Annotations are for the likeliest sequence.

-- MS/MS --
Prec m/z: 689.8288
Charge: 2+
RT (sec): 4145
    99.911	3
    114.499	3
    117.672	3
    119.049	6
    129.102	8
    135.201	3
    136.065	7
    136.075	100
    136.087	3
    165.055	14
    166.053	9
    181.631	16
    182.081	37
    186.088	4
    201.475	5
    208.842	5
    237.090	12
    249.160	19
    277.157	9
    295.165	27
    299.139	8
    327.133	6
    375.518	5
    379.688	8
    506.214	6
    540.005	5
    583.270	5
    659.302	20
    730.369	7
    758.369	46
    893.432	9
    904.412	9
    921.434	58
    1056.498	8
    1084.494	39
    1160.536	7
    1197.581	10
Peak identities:
182.081  y1
295.165  y2
659.302  b6
758.369  b7
379.688  b7++
921.434  b8
1084.494  b9
1197.581  b10
277.157  y2-H2O
904.412  b8-NH3
730.369  a7
893.432  a8
1056.498  a9
186.088  internal GQ
299.139  internal YY-CO
327.133  internal YY
136.075  Y immonium
Best hit: KDETGQVYYLY
Confidence in the match: 0.99
Also possible: none
Mods: none
Precursor error: -1.6 ppm
Measured neutral mass: 1377.643 Da
Termini: one end was not made by the enzyme
Order taken from the database: K1-Q6

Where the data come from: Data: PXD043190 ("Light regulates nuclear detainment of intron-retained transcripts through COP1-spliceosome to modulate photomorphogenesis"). Sample from Arabidopsis thaliana. Conditions of this sample: genotype: DCS1 overexpression (YFP tag); treatment: immunoprecipitation bait DCS1 (YFP tag). The peptides result from digestion with trypsin. Spectra were acquired by HCD fragmentation; the instrument was Orbitrap Fusion.